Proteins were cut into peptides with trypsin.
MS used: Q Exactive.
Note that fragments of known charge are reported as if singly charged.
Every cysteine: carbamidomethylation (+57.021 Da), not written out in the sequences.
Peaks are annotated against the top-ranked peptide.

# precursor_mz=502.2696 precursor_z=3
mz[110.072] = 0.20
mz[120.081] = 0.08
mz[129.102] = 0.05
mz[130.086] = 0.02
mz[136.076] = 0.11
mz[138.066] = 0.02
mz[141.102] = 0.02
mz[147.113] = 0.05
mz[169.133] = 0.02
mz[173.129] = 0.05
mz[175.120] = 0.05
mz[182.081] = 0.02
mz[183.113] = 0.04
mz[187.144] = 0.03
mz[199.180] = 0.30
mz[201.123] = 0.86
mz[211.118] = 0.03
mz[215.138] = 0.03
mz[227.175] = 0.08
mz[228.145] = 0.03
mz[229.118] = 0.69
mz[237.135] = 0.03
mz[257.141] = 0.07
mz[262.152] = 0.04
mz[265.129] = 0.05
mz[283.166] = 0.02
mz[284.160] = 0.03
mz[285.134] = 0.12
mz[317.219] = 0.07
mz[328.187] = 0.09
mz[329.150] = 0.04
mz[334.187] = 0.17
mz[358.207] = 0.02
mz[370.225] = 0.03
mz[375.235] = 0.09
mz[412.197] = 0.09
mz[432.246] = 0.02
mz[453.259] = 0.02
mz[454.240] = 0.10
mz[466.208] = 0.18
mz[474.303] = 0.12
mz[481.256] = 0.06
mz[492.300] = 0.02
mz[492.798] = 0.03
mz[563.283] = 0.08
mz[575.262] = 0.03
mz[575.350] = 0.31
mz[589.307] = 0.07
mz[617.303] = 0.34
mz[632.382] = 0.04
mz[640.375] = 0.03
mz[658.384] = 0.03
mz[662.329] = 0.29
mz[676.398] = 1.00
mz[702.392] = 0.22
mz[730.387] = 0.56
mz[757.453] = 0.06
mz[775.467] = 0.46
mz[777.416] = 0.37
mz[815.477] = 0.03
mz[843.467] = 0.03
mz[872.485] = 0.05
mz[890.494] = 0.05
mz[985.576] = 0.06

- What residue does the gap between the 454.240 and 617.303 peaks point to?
  Taking the difference yields 163.063, in agreement with tyrosine (Y), residue mass 163.063.

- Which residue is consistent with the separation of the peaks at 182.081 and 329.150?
  The two peaks differ by 147.069; this matches phenylalanine (F), residue mass 147.068.

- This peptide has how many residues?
  Residue count: 12.

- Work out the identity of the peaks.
  110.072  H immonium
120.081  F immonium
136.076  Y immonium
182.081  y1
211.118  b2-NH3
228.145  b2
329.150  y2
334.187  int PVH
454.240  b4
466.208  y3
481.256  int PVHF
589.307  a5
617.303  b5
662.329  y5
702.392  a6
730.387  b6
815.477  a7
843.467  b7

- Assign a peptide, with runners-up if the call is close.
  1. ARPEYLIPVHFY (99%)

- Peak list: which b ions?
  b2, b4, b5, b6 and b7.

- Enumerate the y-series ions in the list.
  y1, y2, y3 and y5.

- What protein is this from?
  Alpha-1,4 glucan phosphorylase (NEMVEDRAFT_v1g246875, A7SR65), residues 195 to 206.

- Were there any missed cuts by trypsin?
  None present.